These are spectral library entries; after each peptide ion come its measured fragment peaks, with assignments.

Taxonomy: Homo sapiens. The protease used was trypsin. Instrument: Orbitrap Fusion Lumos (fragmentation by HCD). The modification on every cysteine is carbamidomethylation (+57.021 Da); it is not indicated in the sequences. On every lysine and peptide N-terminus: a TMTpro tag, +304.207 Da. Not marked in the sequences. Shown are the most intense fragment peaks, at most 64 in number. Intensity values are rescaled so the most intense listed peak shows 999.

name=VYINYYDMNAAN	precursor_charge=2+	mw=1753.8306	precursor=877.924
mz,height,annotation
119.05,16,
136.08,386,Imm-Y
136.08,15,
171.08,14,
178.41,999,
178.41,38,
178.42,34,
186.09,35,y2-H2O
187.07,22,y2-NH3
204.10,28,y2
219.08,17,
230.17,32,
232.18,14,
246.09,18,
250.12,23,
257.12,19,y3-H2O
278.11,22,
279.10,20,
299.14,14,
305.21,22,intact tag
317.13,25,internal MNA
376.29,30,a1
404.28,146,b1
432.15,30,internal DMNA
433.27,21,
434.20,16,
442.16,30,internal YYD
451.32,22,
479.77,23,
538.79,17,
539.30,18,
556.20,16,internal NYYD
567.35,156,b2
680.43,117,b3
700.85,33,
701.35,40,
767.40,25,
777.38,50,
794.47,249,b4
795.48,258,
848.31,20,
849.31,23,
858.37,15,
869.92,20,
929.05,15,
929.54,21,a5
930.54,49,
957.54,102,b5
958.54,145,
1120.60,17,b6
1121.60,27,
1122.61,28,
1220.61,16,
1235.63,52,b7
1236.63,76,b7 iso1
1237.63,120,
1324.54,19,
1527.68,15,
1594.70,18,
1595.71,59,
1596.70,65,
1598.72,29,
1599.72,32,
1601.72,61,
Probability: 0.99